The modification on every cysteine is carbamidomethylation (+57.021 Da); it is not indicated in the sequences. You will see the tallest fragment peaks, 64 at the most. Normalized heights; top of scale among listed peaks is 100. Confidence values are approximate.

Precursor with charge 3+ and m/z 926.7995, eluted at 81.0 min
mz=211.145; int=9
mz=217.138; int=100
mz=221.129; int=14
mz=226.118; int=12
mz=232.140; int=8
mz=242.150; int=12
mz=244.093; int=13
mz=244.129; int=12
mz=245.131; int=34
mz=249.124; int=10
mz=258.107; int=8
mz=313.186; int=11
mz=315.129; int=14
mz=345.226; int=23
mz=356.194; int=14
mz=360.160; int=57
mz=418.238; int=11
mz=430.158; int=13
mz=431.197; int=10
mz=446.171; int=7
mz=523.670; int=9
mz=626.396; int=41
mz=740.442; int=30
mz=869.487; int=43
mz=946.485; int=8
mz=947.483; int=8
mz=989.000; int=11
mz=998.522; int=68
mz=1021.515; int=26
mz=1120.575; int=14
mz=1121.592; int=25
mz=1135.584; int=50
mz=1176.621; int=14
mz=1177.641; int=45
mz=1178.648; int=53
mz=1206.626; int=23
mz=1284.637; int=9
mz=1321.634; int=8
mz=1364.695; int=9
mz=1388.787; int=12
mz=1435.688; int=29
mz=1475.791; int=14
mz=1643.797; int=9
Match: MLDAGADKPLAFLNDAHEENPALGLR (99%)
Formula: C121H192N34O39S
Calculated mass: 2777.3807 Da
Precursor error: -1.4 ppm
Observed mass: 2777.377 Da
Stretches of unproven order: M1-L2, G5-K8, P9-L13, P21-L23, G24-R26
Fragment annotation: 211.15 (internal-PL) | 217.14 (a2+) | 242.15 (internal-ALG) | 244.09 (internal-EN) | 244.13 (internal-DK) | 245.13 (b2+) | 315.13 (internal-DAGA) | 345.23 (y3+) | 360.16 (b3+) | 431.20 (b4+) | 626.40 (y6+) | 740.44 (y7+) | 869.49 (y8+) | 989.00 (y18++) | 998.52 (y9+) | 1135.58 (y10+) | 1206.63 (y11+) | 1321.63 (y12+) | 1435.69 (y13+) | 1643.80 (b16+)

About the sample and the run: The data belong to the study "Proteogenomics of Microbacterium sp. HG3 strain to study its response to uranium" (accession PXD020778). Sample from Microbacterium sp. Recorded for this sample: strain: HG3. Proteins were cut into peptides with trypsin. Acquired on Q Exactive HF.